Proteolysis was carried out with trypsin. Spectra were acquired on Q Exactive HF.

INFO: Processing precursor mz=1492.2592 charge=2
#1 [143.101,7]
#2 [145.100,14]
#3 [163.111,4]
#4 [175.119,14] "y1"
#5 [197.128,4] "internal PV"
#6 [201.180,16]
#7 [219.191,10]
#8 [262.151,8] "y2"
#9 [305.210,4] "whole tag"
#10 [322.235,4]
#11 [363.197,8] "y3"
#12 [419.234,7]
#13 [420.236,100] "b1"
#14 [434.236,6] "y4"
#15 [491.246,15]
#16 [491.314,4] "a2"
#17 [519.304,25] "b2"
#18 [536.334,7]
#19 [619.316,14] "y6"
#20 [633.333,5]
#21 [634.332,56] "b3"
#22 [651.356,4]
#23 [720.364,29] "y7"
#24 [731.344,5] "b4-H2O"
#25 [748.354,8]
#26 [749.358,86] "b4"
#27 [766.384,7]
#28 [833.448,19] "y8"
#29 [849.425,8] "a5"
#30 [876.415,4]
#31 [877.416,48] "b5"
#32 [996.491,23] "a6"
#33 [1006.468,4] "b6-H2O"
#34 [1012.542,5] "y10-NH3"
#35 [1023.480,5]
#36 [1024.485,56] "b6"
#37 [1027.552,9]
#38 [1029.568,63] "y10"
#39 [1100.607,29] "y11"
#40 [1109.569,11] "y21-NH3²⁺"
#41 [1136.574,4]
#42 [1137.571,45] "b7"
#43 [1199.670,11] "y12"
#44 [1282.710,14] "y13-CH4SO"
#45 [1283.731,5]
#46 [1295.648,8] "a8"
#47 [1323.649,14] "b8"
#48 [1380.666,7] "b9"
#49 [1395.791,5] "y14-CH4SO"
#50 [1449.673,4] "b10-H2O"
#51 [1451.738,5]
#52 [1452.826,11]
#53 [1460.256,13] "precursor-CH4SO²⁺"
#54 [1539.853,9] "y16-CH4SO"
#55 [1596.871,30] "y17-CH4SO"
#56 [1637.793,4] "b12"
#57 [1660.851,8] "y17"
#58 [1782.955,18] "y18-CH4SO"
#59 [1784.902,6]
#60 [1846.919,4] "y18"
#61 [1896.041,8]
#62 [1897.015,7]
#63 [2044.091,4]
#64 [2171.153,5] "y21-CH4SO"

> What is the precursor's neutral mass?
2982.504 Da = 2 × (m/z − 1.00728).

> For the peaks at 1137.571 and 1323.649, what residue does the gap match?
The observed gap, 186.078, agrees with the residue mass of tryptophan (W), 186.079.

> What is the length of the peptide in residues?
It has 25 residues.

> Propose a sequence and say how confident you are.
(+304.21)-DVDDQFLWGSGLM(+15.99)VAPVITQGATSR [0.99]

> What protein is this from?
Alpha glucosidase (glu, Q9NFY8), residues 716 to 740.

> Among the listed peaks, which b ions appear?
b1, b2, b3, b4, b5, b6, b7, b8, b9 and b12.

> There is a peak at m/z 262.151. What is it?
At m/z 262.151: y2, corresponding to the last 2 residues (SR), charge 1+.